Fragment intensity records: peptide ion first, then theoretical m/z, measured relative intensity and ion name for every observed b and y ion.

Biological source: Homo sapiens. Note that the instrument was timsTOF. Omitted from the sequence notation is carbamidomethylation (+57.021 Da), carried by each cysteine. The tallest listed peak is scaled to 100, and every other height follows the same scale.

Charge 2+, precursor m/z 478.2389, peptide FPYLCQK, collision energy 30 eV
275.171 [31] y(2)
435.202 [48] y(3)
548.286 [56] y(4)
681.307 [43] b(5)
711.349 [100] y(5)
808.402 [66] y(6)

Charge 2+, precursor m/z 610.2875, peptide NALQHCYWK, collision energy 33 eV
333.192 [100] y(2)
427.230 [46] b(4)
496.255 [72] y(3)
564.289 [69] b(5)
656.286 [13] y(4)
724.320 [48] b(6)
793.345 [56] y(5)
887.383 [14] b(7)
921.404 [33] y(6)
1034.488 [13] y(7)

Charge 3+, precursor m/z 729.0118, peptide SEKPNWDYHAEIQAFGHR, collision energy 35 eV
217.082 [52] b(2)
312.178 [37] y(2)
369.199 [39] y(3)
516.268 [63] y(4)
556.273 [45] b(5)
587.305 [36] y(5)
664.828 [100] y(11)++
679.294 [32] b(11)++
715.363 [19] y(6)
742.352 [39] b(6)
815.381 [31] y(13)++
828.448 [42] y(7)
857.379 [37] b(7)
920.929 [34] y(15)++
957.490 [40] y(8)
1020.442 [80] b(8)
1028.527 [34] y(9)

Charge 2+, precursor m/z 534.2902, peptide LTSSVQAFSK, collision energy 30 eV
381.213 [15] y(3)
389.203 [38] b(4)
452.250 [25] y(4)
580.309 [85] y(5)
679.377 [100] y(6)
766.409 [36] y(7)
853.441 [60] y(8)
954.489 [16] y(9)

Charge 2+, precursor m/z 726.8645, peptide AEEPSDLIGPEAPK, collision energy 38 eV
244.166 [29] y(2)
427.182 [38] b(4)
541.298 [35] y(5)
598.320 [99] y(6)
629.241 [21] b(6)
711.404 [100] y(7)
824.488 [20] y(8)
855.409 [25] b(8)
912.431 [49] b(9)
939.515 [28] y(9)
1009.484 [21] b(10)
1026.547 [4] y(10)
1123.599 [16] y(11)
1209.563 [22] b(12)
1252.642 [27] y(12)

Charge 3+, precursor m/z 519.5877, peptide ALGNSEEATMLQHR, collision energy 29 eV
440.236 [29] y(3)
553.320 [95] y(4)
684.361 [100] y(5)
686.817 [89] y(12)++
856.446 [90] y(7)
985.488 [14] y(8)

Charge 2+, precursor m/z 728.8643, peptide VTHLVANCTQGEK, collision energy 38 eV
276.155 [83] y(2)
333.177 [55] y(3)
338.182 [46] b(3)
451.266 [100] b(4)
461.235 [25] y(4)
550.335 [48] b(5)
621.372 [31] b(6)
722.314 [58] y(6)
735.415 [69] b(7)
836.357 [53] y(7)
895.445 [61] b(8)
907.394 [82] y(8)
1006.462 [58] y(9)
1119.546 [46] y(10)
1256.605 [76] y(11)

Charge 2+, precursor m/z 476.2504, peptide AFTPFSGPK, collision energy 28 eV
301.187 [13] y(3)
388.219 [30] y(4)
535.287 [19] y(5)
632.340 [100] y(6)
733.388 [18] y(7)
805.388 [22] b(8)

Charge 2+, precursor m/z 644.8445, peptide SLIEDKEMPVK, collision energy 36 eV
314.207 [62] b(3)
443.250 [72] b(4)
558.277 [16] b(5)
731.412 [47] y(6)
815.415 [67] b(7)
846.439 [100] y(7)
975.482 [86] y(8)
1142.576 [59] b(10)

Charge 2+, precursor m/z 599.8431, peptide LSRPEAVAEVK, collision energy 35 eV
246.181 [69] y(2)
446.261 [95] y(4)
583.320 [72] b(5)
753.425 [53] b(7)
824.462 [62] b(8)
953.505 [100] b(9)
1052.573 [20] b(10)